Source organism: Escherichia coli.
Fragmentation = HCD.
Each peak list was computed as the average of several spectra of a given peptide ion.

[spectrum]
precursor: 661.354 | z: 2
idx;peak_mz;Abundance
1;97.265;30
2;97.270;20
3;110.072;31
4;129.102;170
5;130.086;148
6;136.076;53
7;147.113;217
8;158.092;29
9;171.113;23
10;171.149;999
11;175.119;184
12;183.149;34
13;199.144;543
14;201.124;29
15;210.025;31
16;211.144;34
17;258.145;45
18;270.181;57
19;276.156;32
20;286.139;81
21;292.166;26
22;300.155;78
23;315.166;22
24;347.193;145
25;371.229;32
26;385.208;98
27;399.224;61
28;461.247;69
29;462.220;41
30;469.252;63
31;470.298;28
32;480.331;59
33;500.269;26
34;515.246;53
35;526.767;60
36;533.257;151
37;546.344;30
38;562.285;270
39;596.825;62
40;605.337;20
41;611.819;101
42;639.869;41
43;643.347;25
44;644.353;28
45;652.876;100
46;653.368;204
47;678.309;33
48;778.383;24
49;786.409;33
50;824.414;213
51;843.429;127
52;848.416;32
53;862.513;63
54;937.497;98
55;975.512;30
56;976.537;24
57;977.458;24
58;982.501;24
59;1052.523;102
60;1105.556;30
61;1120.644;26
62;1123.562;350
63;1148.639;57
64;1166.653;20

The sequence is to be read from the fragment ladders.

Precursor record: m/z 661.354 | charge 2+ | neutral mass 1320.693 Da.

y-ion series, C-terminus onward, starting at 19.018 (water plus a proton):
y1 147.113: +128.095 = K
y2 276.156: +129.043 = E
y3 347.193: +71.037 = A
y4 462.220: +115.027 = D
y5 533.257: +71.037 = A
y7 824.414: +291.157 = a gap that may be K + Y (this step gives no order)
y8 937.497: +113.083 = L/I
y9 1052.523: +115.026 = D
y10 1123.562: +71.039 = A
From: last y ion; to: whole peptide (MH+); difference: 198.14 = perhaps V + V

b ions: N-terminus first, starting mass one proton (1.007):
b2 199.144: +198.137 = perhaps V + V
b3 270.181: +71.037 = A
b4 385.208: +115.027 = D
b? 975.512: +590.304 = a gap of unknown composition
Taking water and the last b ion from MH+ leaves 328.18 = a gap of unknown composition

These steps get as far as (198.137 Da)ADL(291.157 Da)ADAEK, leaving the gaps open. Read L as L or I.

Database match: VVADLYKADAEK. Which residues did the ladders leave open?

198.137 Da is VV, whose residues add up to 198.137.
291.157 Da is YK, whose residues add up to 291.158.
Peptide mass: 1320.693 Da (calculated).

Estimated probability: 99%
Peak annotations: 147.113: y(1), 276.156: y(2), 347.193: y(3), 462.220: y(4), 533.257: y(5), 824.414: y(7), 937.497: y(8), 469.252: y(8)^2+, 1052.523: y(9), 526.767: y(9)^2+, 1123.562: y(10), 562.285: y(10)^2+, 611.819: y(11)^2+, 199.144: b(2), 270.181: b(3), 385.208: b(4), 975.512: b(9), 129.102: y(1)-H2O, 130.086: y(1)-NH3, 258.145: y(2)-H2O, 515.246: y(5)-H2O, 1105.556: y(10)-H2O, 643.347: b(6)-H2O, 171.149: a(2), 171.113: internal-VA, 286.139: internal-VAD, 292.166: internal-YK, 300.155: internal-ADL, 315.166: internal-KAD, 399.224: internal-VADL, 136.076: imm Y